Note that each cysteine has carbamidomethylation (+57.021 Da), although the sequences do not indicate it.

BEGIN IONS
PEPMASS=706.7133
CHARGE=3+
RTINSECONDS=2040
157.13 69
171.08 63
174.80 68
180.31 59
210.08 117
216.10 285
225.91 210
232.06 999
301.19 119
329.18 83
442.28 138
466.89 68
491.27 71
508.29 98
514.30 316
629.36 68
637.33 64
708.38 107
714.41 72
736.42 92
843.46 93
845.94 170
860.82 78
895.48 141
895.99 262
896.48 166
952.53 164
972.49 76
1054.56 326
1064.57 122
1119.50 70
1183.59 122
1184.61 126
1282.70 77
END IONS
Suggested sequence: SGAIVGITHVEPNESIPLER
Estimated confidence: good
Mods: none
Elemental formula: C92H152N26O31
Monoisotopic mass: 2117.1117 Da
Mass error: +3.0 ppm
Matched intensity: 42%
Backbone bonds with an ion: 9 of 19
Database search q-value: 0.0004
Neutral mass: 2117.118 Da
Stretches of unproven order: S1-A3, G6-V10, P12-N13, S15-I16, P17-E19
Ion assignments:
  514.30 y4+
  714.41 y6+
  843.46 y7+
  1054.56 y9+
  1183.59 y10+
  845.94 y15++
  895.48 y16++
  216.10 b3+
  329.18 b4+
  1064.57 b11+
  972.49 b19++
  301.19 a4+
  895.99 y16++ isotope

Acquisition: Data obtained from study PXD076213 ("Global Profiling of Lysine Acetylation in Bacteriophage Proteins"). Cleaved with trypsin. Which instrument and fragmentation? Q Exactive HF and HCD.